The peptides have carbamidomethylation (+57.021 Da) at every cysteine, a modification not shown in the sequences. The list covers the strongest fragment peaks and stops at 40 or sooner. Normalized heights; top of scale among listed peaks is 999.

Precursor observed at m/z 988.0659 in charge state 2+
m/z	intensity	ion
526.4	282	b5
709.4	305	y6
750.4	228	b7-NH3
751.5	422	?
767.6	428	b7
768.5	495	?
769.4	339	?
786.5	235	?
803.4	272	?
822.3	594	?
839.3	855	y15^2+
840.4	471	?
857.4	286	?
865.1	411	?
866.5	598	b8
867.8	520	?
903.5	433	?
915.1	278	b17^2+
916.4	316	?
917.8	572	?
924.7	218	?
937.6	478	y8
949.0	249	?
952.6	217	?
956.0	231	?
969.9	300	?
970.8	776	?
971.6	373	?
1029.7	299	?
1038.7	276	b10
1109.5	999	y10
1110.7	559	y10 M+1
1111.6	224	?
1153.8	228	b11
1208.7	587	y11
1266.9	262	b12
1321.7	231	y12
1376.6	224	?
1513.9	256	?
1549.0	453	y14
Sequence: LGKKVQLVGDDLFVTNTK
Estimated confidence: 0.99
Other contenders: none close
Mods: none; Molecular formula: C89H151N23O27; Monoisotopic mass: 1974.1150 Da; Matched intensity: 45%; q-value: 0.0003; Protein: Enolase (eno, P37869); Precursor neutral mass: 1974.117 Da

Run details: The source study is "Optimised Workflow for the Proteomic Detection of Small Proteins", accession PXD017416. Taxon: Bacillus subtilis subsp. subtilis str. 168. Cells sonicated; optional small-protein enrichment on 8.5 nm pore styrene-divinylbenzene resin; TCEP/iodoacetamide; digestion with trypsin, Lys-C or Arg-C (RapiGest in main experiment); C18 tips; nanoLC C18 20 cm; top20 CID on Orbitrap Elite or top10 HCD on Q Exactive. Proteins were digested with trypsin. For these spectra the fragmentation method was CID. Fragment m/z values are accurate only to about 0.5.